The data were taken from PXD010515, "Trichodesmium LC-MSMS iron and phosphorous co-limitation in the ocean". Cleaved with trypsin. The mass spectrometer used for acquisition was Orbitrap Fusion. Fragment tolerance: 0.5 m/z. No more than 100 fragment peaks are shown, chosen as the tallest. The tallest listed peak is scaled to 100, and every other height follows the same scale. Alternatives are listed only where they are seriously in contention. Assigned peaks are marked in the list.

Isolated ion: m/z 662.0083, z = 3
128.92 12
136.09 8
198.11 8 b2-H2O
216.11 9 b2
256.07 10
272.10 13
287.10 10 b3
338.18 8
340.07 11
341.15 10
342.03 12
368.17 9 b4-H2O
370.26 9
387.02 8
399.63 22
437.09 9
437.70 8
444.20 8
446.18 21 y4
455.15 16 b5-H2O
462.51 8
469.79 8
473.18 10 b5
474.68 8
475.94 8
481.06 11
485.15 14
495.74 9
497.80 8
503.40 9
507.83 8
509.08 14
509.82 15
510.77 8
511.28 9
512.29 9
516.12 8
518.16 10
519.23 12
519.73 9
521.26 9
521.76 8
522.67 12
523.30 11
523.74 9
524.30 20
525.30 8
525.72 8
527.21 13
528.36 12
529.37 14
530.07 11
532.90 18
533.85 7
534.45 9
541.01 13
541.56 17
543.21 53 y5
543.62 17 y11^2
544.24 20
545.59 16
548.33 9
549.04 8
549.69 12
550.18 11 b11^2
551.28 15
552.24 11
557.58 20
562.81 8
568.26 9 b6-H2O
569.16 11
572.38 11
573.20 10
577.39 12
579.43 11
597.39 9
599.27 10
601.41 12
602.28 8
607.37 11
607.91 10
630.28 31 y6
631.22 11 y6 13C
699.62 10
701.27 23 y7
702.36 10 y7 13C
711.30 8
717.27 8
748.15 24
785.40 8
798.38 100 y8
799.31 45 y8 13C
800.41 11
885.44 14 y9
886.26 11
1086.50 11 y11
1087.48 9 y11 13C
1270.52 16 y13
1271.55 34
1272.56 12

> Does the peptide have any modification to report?
None.

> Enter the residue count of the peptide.
It contains 20 residues.

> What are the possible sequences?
{"QSAVSLKPSNSSPASPPSSR": "firm"}

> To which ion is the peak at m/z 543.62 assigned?
Assignment for m/z 543.62: y11^2, i.e. the last 11 residues (NSSPASPPSSR), charge 2+.

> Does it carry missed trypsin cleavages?
None.

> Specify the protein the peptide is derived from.
Twitching motility protein (Tery_4672, Q10VT4), residues 34 to 53.